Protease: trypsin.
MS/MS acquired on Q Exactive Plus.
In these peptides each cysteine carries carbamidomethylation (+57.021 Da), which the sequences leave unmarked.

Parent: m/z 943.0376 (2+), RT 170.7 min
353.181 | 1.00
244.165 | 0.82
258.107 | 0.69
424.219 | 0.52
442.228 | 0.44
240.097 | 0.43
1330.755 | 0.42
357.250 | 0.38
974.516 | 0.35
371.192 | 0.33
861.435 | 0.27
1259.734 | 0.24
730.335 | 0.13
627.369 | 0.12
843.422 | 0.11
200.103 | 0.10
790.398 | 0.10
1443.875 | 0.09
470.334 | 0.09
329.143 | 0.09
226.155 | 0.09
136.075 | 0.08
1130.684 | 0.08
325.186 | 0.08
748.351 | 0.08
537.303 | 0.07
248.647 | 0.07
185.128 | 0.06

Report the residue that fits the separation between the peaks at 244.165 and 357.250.
The separation is 113.085, consistent with leucine or isoleucine (L/I) at residue mass 113.084.

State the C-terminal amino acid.
Lysine (K).

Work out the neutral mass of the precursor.
The m/z less the proton mass (1.00728), all multiplied by 2, is 1884.061 Da.

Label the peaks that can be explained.
244.17,y2
357.25,y3
470.33,y4
1130.68,y10
1259.73,y11
1330.76,y12
258.11,b2
371.19,b3
442.23,b4
226.16,y2-H2O
240.10,b2-H2O
353.18,b3-H2O
424.22,b4-H2O
537.30,b5-H2O
185.13,internal LA

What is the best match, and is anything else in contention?
EQLAIAEFAESLLIIPK (99%)

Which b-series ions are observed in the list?
b2, b3 and b4.